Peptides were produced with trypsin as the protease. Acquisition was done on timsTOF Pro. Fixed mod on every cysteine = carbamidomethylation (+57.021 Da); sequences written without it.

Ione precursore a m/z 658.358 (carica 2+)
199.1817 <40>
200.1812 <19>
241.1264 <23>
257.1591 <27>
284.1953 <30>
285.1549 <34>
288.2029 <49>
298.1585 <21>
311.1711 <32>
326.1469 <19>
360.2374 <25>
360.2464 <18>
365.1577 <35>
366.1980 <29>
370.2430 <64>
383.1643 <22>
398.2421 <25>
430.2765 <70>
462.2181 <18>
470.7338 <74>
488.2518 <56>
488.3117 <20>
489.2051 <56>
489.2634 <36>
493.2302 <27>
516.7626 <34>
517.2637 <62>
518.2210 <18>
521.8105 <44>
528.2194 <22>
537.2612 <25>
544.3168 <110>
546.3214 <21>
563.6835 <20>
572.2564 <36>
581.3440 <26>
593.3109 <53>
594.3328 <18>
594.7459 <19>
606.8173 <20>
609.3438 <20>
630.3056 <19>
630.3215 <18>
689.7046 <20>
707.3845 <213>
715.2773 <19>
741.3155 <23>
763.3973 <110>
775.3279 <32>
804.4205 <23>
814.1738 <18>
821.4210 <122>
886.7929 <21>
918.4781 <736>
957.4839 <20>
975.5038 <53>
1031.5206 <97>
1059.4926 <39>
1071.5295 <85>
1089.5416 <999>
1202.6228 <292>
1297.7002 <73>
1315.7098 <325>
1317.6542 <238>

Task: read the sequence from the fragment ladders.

Precursor record: m/z 658.358 | charge 2+ | neutral mass 1314.701 Da.

Start at 19.018 (water plus a proton) and follow the y series from the C-terminus:
y2 288.2029: +269.1851 = a gap that may be L/I + R (this step gives no order)
y4 430.2765: +142.0736 = perhaps A + A
y5 544.3168: +114.0403 = N
y6 707.3845: +163.0677 = Y
y? 821.4210: +114.0365 = perhaps N, or G + G
y? 918.4781: +97.0571 = P
y? 975.5038: +57.0257 = G
y? 1089.5416: +114.0378 = perhaps N, or G + G
y? 1202.6228: +113.0812 = L/I
Mass difference, last y ion to MH+: 113.09 = L/I

b-ion series, N-terminus onward, starting at 1.007 (a proton):
b? 284.1953: +283.1880 = a gap, left open
b? 398.2421: +114.0468 = perhaps N, or G + G
b? 609.3438: +211.1017 = a gap that may be N + P (this step gives no order)
b? 957.4839: +348.1401 = a gap, left open
From: last b ion; to: whole peptide (MH+ - H2O); difference: 340.21 = a gap, left open

b 284.1953 plus y 1089.5416 differs from the neutral mass plus two protons by 57.02 = G
b 284.1953 plus y 975.5038 differs from the neutral mass plus two protons by 57.02 = G
b 957.4839 plus y 430.2765 differs from the neutral mass plus two protons by 71.04 = A
b 957.4839 plus y 288.2029 differs from the neutral mass plus two protons by 71.03 = A

These steps get as far as LLGGGP{114.0365}YNAA{269.1851}, leaving the gaps open. L stands for leucine or isoleucine, which have the same mass.

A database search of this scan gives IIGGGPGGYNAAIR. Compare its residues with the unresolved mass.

Gap 114.0365 -> GG (114.043)
Gap 269.1851 -> IR (269.185)
Its calculated mass is 1314.704 Da, and the precursor gives 1314.701.

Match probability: 0.99
Fragment ions: y12 1089.5416, y9 918.4781, parent 1315.7098, y13 1202.6228, y6 707.3845, y8 821.4210, y5 544.3168, y4 430.2765, a5 370.2430, y10^2 488.2518, internal-PGGYN 489.2051, y10 975.5038, y13-NH3^2 593.3109, y2 288.2029, a2 199.1817, internal-IGGG 285.1549, y11^2 516.7626, b3 284.1953, a8 581.3440, b5 398.2421, b8 609.3438, b11 957.4839